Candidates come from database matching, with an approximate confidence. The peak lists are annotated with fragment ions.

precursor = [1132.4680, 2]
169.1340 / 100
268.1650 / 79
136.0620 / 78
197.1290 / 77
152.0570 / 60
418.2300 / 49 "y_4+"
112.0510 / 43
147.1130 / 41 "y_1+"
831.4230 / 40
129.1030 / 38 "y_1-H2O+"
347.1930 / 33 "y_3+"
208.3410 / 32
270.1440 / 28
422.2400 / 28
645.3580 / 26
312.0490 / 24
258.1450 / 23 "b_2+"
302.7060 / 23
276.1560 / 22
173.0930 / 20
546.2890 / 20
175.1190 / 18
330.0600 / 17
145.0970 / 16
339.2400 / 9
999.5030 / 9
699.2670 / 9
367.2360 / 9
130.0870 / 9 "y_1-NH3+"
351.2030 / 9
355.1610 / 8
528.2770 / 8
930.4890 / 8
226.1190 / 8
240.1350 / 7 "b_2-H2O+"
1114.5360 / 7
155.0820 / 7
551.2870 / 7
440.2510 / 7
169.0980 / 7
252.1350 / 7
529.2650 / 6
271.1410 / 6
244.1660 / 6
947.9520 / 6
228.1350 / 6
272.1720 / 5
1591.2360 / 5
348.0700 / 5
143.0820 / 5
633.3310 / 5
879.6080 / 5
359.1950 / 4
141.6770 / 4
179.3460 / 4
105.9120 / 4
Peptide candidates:
  KEGEEEVKAEET(ph)ET(ph)PAEAK	60%
Neutral mass: 2262.921 Da

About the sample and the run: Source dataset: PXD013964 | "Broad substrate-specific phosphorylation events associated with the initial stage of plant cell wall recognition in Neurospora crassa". The specimen is from Neurospora crassa. Cleavage enzyme: trypsin. Instrument of acquisition: Q Exactive.